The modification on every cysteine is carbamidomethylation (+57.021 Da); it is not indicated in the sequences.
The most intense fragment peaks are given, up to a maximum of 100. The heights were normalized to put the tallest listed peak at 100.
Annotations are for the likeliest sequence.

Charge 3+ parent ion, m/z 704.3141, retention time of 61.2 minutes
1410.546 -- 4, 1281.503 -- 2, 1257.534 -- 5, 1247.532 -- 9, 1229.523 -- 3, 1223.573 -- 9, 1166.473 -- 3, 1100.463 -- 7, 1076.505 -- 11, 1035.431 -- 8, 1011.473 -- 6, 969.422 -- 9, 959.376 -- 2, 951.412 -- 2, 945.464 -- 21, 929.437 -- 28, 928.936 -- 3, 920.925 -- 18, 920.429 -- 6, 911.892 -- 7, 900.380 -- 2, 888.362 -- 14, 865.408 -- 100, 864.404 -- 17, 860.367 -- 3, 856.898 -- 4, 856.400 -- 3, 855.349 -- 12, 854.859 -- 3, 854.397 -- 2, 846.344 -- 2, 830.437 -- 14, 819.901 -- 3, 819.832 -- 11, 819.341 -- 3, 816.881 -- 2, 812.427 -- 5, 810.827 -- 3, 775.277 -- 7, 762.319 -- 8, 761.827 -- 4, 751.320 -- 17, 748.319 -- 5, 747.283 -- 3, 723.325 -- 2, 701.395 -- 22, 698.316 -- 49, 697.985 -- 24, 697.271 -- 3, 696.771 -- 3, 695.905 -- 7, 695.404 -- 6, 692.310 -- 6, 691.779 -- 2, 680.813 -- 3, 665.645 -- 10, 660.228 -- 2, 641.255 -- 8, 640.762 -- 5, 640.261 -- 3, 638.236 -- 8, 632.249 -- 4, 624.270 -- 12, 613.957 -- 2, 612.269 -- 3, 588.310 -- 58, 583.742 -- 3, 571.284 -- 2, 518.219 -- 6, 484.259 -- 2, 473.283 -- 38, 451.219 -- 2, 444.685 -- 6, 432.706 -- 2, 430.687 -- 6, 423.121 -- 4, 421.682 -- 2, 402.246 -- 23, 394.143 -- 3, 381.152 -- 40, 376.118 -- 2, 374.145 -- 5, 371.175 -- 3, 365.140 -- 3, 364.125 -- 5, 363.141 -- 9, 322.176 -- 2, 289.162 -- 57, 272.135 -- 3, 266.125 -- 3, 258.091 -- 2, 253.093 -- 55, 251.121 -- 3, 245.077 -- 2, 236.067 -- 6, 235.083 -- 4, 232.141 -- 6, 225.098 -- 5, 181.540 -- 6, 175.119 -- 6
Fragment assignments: -
Candidates: not identified
Precursor neutral mass: 2109.920 Da

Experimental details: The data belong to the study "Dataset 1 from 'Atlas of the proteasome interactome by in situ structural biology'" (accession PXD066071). The sample derives from Homo sapiens. Sample conditions: treatment: in situ SDA crosslinking with UV; fraction: SEC fraction 7. The enzyme used for digestion was trypsin. For these measurements the instrument was Orbitrap Eclipse.